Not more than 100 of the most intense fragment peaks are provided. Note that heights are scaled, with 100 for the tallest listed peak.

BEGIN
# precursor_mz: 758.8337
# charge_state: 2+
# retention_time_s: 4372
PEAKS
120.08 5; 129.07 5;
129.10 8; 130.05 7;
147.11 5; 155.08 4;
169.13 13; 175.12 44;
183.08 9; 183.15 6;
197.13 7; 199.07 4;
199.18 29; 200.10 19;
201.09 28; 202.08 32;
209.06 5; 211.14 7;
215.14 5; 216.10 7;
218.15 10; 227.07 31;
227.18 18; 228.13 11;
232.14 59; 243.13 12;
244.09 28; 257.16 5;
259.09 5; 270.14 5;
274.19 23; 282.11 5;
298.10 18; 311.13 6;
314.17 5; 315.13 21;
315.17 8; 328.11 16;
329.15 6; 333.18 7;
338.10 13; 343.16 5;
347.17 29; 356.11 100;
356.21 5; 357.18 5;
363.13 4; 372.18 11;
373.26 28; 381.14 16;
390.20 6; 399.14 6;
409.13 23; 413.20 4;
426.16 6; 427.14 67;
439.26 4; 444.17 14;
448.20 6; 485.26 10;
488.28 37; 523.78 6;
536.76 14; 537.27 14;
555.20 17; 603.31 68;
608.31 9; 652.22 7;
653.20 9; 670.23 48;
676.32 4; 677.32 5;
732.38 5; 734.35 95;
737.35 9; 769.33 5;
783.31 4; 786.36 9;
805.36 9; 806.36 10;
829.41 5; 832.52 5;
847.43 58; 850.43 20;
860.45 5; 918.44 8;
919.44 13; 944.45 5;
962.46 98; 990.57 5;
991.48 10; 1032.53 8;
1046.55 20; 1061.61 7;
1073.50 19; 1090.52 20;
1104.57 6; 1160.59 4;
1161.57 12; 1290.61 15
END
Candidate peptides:
1) [Gln->pyro-Glu]-QDEAQDLMDDVVR (0.99)
Chemical formula: C61H97N17O26S
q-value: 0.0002
Protein: Uncharacterized protein (PSYICH_LOCUS1702, A0A9P0CBI3)
Position in protein: 157-169
Residues whose order the peaks leave open: Q1-D2
Annotated peaks: 356.11 -> b3, 962.46 -> y8, 734.35 -> y6, 603.31 -> y5, 427.14 -> b4, 847.43 -> y7, 670.23 -> b6, 175.12 -> y1, 488.28 -> y4, 227.07 -> b2, 201.09 -> int(EA), 244.09 -> int(QD), 373.26 -> y3, 409.13 -> b4-18, 274.19 -> y2, 315.13 -> int(AQD), 1090.52 -> y9, 200.10 -> int(AQ), 1073.50 -> y9-17, 555.20 -> b5, 328.11 -> a3, 1290.61 -> y11, 536.76 -> y9-18^2, 338.10 -> b3-18, 183.08 -> int(EA-18), 653.20 -> b6-17, 652.22 -> b6-18, 216.10 -> int(QD-28), 357.18 -> int(QDL), 944.45 -> y8-18, 257.16 -> y2-17, 314.17 -> int(DVV), 209.06 -> b2-18, 199.07 -> a2, 783.31 -> b7

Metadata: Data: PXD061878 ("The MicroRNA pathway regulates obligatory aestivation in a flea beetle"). Material from Psylliodes chrysocephalus was analysed. Sample conditions: material: whole body, adult females (pool of 4). Enzyme used for proteolysis: trypsin. MS/MS on Q Exactive, fragmentation by HCD.